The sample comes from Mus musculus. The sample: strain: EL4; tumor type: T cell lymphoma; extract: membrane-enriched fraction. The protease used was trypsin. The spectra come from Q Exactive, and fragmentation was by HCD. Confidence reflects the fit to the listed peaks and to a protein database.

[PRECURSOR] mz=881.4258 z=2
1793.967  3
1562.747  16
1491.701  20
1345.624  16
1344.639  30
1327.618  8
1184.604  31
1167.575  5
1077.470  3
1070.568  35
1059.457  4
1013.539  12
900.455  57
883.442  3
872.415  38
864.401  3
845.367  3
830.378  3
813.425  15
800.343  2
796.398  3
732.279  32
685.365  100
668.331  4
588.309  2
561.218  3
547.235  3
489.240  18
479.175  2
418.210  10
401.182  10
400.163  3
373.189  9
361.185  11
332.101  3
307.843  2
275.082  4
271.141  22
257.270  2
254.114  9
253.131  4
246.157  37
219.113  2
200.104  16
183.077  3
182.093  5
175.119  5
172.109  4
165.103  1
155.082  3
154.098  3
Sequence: QAAFC(cam)NGLSQPVQDAR
Match confidence: secure
Mods: carbamidomethylation on C5 | Calculated mass: 1760.8264 Da | Precursor error: +6.0 ppm | Intensity explained: 91% | Cleavages seen: 14 of 15 | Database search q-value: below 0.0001 | Protein's organism: Mus musculus | Precursor neutral mass: 1760.837 Da
Explained peaks: y1 +R 175.12, y2 +A 246.16, y3 +D 361.19, y4 +Q 489.24, y5 +V 588.31, y6 +P 685.37, y7 +Q 813.43, y8 +S 900.46, y9 +L 1013.54, y10 +G 1070.57, y11 +N 1184.60, y12 +C(cam) 1344.64, y13 +F 1491.70, y14 +A 1562.75, b2 +QA 200.10, b3 +A 271.14, b4 +F 418.21, b10 1077.47, y6-NH3 668.33, y7-NH3 796.40, y11-NH3 1167.58, y12-NH3 1327.62, b2-H2O 182.09, b2-NH3 183.08, b3-H2O 253.13, b3-NH3 254.11, b4-NH3 401.18, b5-NH3 561.22, b7-NH3 732.28, b8-NH3 845.37, a2 172.11, precursor-H2O++ 872.42, internal AF 219.11, internal C(cam)N 275.08, internal C(cam)NG 332.10, internal FC(cam)NG 479.18